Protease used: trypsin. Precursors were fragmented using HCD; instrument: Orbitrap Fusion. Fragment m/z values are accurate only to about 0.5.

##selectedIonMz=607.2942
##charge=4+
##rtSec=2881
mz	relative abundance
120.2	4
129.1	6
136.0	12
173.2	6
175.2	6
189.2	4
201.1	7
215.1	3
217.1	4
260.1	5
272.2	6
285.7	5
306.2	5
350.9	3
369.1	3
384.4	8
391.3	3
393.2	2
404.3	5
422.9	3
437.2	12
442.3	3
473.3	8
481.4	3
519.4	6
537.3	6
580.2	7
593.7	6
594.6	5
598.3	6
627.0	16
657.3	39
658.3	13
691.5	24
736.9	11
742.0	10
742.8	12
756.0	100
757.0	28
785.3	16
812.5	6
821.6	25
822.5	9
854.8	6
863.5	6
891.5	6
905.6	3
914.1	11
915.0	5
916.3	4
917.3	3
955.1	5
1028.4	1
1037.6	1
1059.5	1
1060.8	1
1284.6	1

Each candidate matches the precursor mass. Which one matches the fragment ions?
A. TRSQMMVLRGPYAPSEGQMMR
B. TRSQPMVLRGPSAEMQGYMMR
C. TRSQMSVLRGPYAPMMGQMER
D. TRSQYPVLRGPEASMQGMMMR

B, sequence TRSQPMVLRGPSAEMQGYMMR.

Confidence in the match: 99%
Fragment assignments:
136.0	immonium Y
173.2	b3++
175.2	y1
285.7	b5++
306.2	y2
393.2	y6++
437.2	y3
473.3	b4
657.3	y5
658.3	y5 isotope
691.5	b13++
756.0	b14++
785.3	y6
812.5	b15-H2O++
821.6	b15++
863.5	y15++
914.1	b17++
916.3	y7